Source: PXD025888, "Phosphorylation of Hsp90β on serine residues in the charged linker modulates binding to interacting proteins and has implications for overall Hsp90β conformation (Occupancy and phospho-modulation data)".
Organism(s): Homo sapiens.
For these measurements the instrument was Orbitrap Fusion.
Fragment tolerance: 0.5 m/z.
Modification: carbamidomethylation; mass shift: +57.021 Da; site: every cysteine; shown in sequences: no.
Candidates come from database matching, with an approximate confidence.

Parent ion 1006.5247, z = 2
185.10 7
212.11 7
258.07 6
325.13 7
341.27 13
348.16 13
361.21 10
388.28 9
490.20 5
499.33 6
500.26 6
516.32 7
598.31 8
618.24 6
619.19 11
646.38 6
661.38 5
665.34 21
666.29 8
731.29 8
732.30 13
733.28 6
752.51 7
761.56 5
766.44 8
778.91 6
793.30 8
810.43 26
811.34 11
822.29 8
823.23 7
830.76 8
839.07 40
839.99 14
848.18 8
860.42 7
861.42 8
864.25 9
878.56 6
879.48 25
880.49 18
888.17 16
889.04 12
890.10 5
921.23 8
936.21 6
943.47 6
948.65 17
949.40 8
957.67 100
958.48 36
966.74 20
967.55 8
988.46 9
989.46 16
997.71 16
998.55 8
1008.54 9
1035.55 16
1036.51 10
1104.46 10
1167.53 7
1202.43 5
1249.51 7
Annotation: {"precursor-H3PO4^2": 957.67, "y16-H3PO4^2": 839.07, "b7": 810.43, "b8-H3PO4": 879.48, "y6": 665.34, "precursor-H2O^2": 997.71, "y10": 1035.55, "y16^2": 888.17, "y3": 341.27, "b7 iso1": 811.34, "y11-H3PO4": 1104.46, "y10 iso1": 1036.51, "y7": 766.44, "y6 iso1": 666.29, "b7-NH3": 793.30, "b5": 598.31, "b12-H3PO4": 1249.51, "y11": 1202.43}
Match: TK(+8)PPR(+10)PDS(ph)PATTPNISVK(+8)
Confidence: very strong, 98%
Modifications: a heavy SILAC label on K2, a heavy SILAC label on R5, phosphorylation on S8 and a heavy SILAC label on K18
Explained intensity: 45%
Cleavages seen: 7 of 17
Protein: ETS-related transcription factor Elf-1 (ELF1, P32519)
Location: 180-197
Precursor neutral mass: 2011.035 Da